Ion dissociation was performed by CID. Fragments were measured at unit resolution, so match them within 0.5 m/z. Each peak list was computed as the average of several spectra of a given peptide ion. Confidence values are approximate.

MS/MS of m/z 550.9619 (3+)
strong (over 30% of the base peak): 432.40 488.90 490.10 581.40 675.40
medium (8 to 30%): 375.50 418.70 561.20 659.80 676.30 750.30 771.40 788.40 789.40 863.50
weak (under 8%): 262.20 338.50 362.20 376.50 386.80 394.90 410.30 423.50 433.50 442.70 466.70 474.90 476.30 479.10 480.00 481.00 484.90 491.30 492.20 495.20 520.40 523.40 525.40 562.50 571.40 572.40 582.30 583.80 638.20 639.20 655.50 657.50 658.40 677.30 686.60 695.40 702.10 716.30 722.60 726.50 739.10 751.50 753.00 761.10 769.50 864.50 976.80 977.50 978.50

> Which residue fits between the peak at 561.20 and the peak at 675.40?
Observed difference: 114.20. Matching residue: asparagine (N). Residue mass: 114.04.

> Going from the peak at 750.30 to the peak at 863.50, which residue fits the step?
They sit 113.20 apart, and that matches leucine or isoleucine (L/I) (residue mass 113.08).

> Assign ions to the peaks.
262.20 (y2) | 375.50 (b7²⁺ or y3) | 432.40 (b8²⁺) | 479.10 (b4) | 488.90 (b9²⁺) | 561.20 (y5) | 581.40 (b11²⁺) | 655.50 (y12²⁺) | 675.40 (y6) | 676.30 (y6 M+1) | 750.30 (b7) | 771.40 (y7-NH3) | 788.40 (y7) | 789.40 (y7 M+1) | 863.50 (b8) | 864.50 (b8 M+1)

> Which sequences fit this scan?
- GFHHGTLLLNADLSR, 99%

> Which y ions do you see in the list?
y2, y5, y6, y7 and y12.

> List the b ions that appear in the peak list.
b4, b7, b8, b9 and b11.

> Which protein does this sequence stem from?
Lipoate-protein ligase A (lplA, P32099), residues 147 to 161.

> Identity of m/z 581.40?
It is b11²⁺ at m/z 581.40: the first 11 residues (GFHHGTLLLNA), charge 2+.